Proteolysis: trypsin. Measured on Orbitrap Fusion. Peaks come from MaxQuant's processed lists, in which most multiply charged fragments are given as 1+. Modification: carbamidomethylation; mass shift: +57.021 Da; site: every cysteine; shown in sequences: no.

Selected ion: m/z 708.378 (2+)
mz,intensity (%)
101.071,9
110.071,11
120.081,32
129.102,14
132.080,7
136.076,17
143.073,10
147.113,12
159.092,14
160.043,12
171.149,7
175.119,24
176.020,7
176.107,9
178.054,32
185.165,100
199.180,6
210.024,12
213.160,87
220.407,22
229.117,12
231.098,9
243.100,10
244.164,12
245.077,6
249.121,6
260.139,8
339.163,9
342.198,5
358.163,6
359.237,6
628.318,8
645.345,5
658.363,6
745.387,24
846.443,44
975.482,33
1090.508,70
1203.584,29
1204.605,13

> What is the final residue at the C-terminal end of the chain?
Arginine (R)

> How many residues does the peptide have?
The peptide has 13 residues.

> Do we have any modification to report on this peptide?
No modifications to list.

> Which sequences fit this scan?
- VLLDETSNNAALR (99%)

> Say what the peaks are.
y1 (175.119) | y3 (359.237) | y6 (658.363) | y7 (745.387) | y8 (846.443) | y9 (975.482) | y10 (1090.508) | y11 (1203.584) | b2 (213.160) | a2 (185.165) | LD internal (229.117) | ET internal (231.098) | DE internal (245.077)